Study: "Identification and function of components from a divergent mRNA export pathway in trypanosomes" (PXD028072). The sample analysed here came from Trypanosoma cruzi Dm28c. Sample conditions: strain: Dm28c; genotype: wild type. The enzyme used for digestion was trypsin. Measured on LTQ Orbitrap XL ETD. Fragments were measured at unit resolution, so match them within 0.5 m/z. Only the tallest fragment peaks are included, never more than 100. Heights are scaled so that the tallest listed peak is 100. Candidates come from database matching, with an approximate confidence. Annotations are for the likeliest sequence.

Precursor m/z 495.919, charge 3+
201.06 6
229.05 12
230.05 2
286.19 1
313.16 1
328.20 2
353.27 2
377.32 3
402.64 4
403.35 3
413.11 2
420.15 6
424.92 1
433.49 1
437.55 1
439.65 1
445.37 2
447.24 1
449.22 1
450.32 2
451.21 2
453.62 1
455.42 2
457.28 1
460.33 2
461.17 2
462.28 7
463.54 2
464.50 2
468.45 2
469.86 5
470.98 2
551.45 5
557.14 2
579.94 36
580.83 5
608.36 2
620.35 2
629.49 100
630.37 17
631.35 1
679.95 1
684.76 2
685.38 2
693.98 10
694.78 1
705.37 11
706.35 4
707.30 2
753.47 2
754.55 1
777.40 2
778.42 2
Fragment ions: y12++ 629.49, y11++ 579.94, b2 229.05, a7 705.37, y13++ 693.98, a2 201.06, y12+++ 420.15, y10++ 551.45, y9++ 469.86, y7++ 377.32, y7 753.47, y13-H2O++ 684.76, y7 isotope 754.55
Candidate peptides:
* VEVGYNAPVSHSAR - 0.98
PTMs: none
Formula: C64H100N20O21
Monoisotopic mass: 1484.7372 Da
Share of listed intensity explained: 69%
Cleavages seen: 6 of 13
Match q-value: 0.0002
Observed mass: 1484.735 Da
Stretches of unproven order: N6-A7, P8-R14